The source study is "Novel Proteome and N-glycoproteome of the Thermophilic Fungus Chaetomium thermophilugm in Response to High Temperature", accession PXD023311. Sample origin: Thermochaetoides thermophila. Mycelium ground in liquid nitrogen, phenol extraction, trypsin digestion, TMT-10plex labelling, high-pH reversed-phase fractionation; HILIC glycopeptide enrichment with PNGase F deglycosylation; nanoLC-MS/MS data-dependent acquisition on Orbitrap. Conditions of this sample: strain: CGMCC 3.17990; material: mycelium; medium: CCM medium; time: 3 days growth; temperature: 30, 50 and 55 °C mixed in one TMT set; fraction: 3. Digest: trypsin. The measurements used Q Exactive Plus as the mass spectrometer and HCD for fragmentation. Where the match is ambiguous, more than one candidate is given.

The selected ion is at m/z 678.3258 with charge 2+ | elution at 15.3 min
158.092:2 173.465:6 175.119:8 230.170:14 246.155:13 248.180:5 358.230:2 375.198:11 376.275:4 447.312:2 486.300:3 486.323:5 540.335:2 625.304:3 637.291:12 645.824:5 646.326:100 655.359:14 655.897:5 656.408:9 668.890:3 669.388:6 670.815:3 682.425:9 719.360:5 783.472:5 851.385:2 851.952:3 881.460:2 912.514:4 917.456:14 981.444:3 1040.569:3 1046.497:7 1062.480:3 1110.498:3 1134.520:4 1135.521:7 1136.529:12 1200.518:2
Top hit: [TMT6plex]-GAM[Oxidation]VDFDEAR (prob. 99%)
Elemental formula: C54[13C]4H91N14[15N]O20S | Calculated monoisotopic mass: 1354.6390 Da | Error: -1.4 ppm | Matched intensity: 65% | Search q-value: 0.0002 | Protein match: Eukaryotic translation initiation factor 3 subunit A (TIF32, G0SHB1)
Fragment assignments: 646.326: prec-CH4SO²⁺ | 655.359: b5-CH4SO | 917.456: b7-CH4SO | 230.170: whole tag | 246.155: y2 | 637.291: y5 | 375.198: y3 | 175.119: y1 | 1046.497: b8-CH4SO | 719.360: b5 | 1110.498: b8 | 981.444: b7 | 358.230: b2 | 540.335: b4-CH4SO | 851.385: y7 | 158.092: y1-NH3